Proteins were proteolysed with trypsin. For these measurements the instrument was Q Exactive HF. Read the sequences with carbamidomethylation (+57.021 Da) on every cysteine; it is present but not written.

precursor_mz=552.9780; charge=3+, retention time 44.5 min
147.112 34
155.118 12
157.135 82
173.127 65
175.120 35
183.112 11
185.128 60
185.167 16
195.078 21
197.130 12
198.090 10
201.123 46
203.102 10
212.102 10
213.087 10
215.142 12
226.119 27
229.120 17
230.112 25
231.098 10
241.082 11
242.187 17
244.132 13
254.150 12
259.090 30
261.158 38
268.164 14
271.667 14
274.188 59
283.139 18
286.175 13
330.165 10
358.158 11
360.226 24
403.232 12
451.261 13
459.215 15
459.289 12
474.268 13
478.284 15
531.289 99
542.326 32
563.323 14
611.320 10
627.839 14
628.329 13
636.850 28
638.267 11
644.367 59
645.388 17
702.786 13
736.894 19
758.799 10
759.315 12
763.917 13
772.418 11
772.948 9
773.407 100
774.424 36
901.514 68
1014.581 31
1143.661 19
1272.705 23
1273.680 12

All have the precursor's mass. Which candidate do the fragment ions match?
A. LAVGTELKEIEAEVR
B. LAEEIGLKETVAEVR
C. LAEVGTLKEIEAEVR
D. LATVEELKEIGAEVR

D (LATVEELKEIGAEVR).

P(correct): 0.99
Marked peaks: 157.135: a_2, 173.127: TV-CO internal, 175.120: y_1, 183.112: TV-H2O internal, 185.128: b_2, 201.123: TV internal, 229.120: y_4-NH3 2+, 231.098: EE-CO internal, 241.082: EE-H2O internal, 242.187: LK internal, 259.090: EE internal, 268.164: b_3-H2O, 274.188: y_2, 286.175: b_3, 330.165: TVE internal, 358.158: VEE internal, 403.232: y_3, 451.261: y_8 2+, 474.268: y_4, 531.289: y_5, 563.323: y_10-H2O 2+, 627.839: b_12 2+, 628.329: y_11-NH3 2+, 636.850: y_11 2+, 644.367: y_6, 736.894: y_13 2+, 763.917: y_14-NH3 2+, 772.418: y_14 2+, 773.407: y_7, 901.514: y_8, 1014.581: y_9, 1272.705: y_11